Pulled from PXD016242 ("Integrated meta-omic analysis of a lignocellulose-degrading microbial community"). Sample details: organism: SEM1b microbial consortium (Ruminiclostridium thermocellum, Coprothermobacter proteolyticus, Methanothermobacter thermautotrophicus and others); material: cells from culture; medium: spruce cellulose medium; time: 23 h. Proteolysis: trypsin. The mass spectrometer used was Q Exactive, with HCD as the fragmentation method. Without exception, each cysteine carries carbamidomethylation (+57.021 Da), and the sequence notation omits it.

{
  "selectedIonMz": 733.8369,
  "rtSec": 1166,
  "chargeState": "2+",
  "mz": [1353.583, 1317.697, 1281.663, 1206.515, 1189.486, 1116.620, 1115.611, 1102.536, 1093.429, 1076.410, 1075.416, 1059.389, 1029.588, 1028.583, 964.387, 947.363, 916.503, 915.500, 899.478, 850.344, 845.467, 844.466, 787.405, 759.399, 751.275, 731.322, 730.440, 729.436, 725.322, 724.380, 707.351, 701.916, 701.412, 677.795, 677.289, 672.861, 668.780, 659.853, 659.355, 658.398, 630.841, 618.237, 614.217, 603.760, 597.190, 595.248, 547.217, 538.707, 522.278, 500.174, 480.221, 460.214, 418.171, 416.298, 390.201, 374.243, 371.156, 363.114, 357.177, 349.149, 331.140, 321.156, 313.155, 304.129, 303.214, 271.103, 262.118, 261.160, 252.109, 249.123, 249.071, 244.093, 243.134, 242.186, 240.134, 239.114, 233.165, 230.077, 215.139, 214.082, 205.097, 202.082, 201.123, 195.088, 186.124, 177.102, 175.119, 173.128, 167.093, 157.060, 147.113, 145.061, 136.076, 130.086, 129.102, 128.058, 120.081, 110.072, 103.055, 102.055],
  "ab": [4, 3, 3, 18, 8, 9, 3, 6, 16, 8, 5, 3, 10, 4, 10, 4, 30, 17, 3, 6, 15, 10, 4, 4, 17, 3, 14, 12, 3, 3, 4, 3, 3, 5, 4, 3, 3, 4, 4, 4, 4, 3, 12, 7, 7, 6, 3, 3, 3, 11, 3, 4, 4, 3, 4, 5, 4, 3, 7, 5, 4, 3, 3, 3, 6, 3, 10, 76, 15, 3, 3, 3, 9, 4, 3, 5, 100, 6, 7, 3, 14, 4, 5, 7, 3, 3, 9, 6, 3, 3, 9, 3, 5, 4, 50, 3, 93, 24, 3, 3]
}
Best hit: IFIENVHNHNDD
Confidence in the match: very strong
Modified residues: none
Chemical formula: C63H91N19O22
Monoisotopic mass: 1465.6586 Da
Error: +0.4 ppm
Intensity explained: 58%
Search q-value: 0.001
From protein: YvlB/LiaX N-terminal domain-containing protein (Cthe_2130, A3DHA6)
Location: 332-343
Organism: Acetivibrio thermocellus
Observed mass: 1465.659 Da
Termini: one end was not made by the enzyme
Interpreted peaks: y(2) = 249.071, y(3) = 363.114, y(4) = 500.174, y(5) = 614.217, y(6) = 751.275, y(7) = 850.344, y(8) = 964.387, y(9) = 1093.429, y(9)++ = 547.217, y(10) = 1206.515, y(10)++ = 603.760, y(11) = 1353.583, y(11)++ = 677.289, b(2) = 261.160, b(3) = 374.243, y(5)-NH3 = 597.190, y(8)-NH3 = 947.363, y(9)-H2O = 1075.416, y(9)-NH3 = 1076.410, y(9)-NH3++ = 538.707, y(10)-NH3 = 1189.486, y(10)-NH3++ = 595.248, y(11)-NH3++ = 668.780, a(2) = 233.165, precursor-NH3++ = 725.322, ND-CO internal = 202.082, IE-CO internal = 215.139, ND internal = 230.077, IE internal = 243.134, EN internal = 244.093, HN internal = 252.109, IEN internal = 357.177, FIE internal = 390.201, ENVH internal = 480.221, E immonium = 102.055, H immonium = 110.072, F immonium = 120.081, y(11)++ isotope = 677.795